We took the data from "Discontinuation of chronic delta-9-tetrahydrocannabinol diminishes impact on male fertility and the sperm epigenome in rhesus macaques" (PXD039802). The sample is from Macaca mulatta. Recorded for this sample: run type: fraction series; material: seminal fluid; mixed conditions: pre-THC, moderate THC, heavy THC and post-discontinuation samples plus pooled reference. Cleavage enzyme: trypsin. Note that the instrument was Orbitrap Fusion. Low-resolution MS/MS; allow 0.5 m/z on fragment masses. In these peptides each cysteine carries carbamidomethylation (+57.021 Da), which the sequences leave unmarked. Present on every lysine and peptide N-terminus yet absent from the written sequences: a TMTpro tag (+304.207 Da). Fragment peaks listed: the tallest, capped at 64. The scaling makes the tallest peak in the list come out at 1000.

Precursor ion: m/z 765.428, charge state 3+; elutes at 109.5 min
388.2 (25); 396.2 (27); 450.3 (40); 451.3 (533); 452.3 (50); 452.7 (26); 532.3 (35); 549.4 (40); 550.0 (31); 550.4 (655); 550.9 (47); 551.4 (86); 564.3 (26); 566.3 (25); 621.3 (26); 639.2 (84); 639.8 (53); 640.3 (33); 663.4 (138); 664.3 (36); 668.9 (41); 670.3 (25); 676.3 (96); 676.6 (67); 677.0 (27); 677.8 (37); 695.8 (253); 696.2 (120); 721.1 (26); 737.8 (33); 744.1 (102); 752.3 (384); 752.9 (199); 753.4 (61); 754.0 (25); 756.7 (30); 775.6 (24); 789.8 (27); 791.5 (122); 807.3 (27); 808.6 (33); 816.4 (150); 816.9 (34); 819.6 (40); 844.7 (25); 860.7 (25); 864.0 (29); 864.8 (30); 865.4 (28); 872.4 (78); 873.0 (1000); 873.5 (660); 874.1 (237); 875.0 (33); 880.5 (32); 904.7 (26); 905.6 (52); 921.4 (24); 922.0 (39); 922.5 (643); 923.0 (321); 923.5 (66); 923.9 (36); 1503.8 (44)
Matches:
1. ASFNGM(ox)YADLLQLVK (fairly high)
Mods: oxidation on M6; Calculated monoisotopic mass: 2293.2637 Da; Intensity explained: 56%; Bond coverage: 6 of 14; Taxon: Macaca mulatta
Matched peaks:
388.2 (25) <?>; 396.2 (27) <?>; 450.3 (40) <?>; 451.3 (533) <y1>; 452.3 (50) <y1 M+1>; 452.7 (26) <?>; 532.3 (35) <y2-H2O>; 549.4 (40) <?>; 550.0 (31) <?>; 550.4 (655) <y2>; 550.9 (47) <?>; 551.4 (86) <?>; 564.3 (26) <?>; 566.3 (25) <?>; 621.3 (26) <?>; 639.2 (84) <b9^2>; 639.8 (53) <?>; 640.3 (33) <?>; 663.4 (138) <y3>; 664.3 (36) <y3 M+1>; 668.9 (41) <?>; 670.3 (25) <?>; 676.3 (96) <?>; 676.6 (67) <?>; 677.0 (27) <?>; 677.8 (37) <?>; 695.8 (253) <b10^2>; 696.2 (120) <?>; 721.1 (26) <?>; 737.8 (33) <?>; 744.1 (102) <?>; 752.3 (384) <b11^2>; 752.9 (199) <?>; 753.4 (61) <?>; 754.0 (25) <?>; 756.7 (30) <?>; 775.6 (24) <?>; 789.8 (27) <?>; 791.5 (122) <y4>; 807.3 (27) <?>; 808.6 (33) <?>; 816.4 (150) <b12^2>; 816.9 (34) <?>; 819.6 (40) <?>; 844.7 (25) <?>; 860.7 (25) <?>; 864.0 (29) <?>; 864.8 (30) <?>; 865.4 (28) <?>; 872.4 (78) <?>; 873.0 (1000) <b13^2>; 873.5 (660) <?>; 874.1 (237) <?>; 875.0 (33) <?>; 880.5 (32) <?>; 904.7 (26) <y5>; 905.6 (52) <?>; 921.4 (24) <?>; 922.0 (39) <?>; 922.5 (643) <b14^2>; 923.0 (321) <?>; 923.5 (66) <?>; 923.9 (36) <?>; 1503.8 (44) <b11>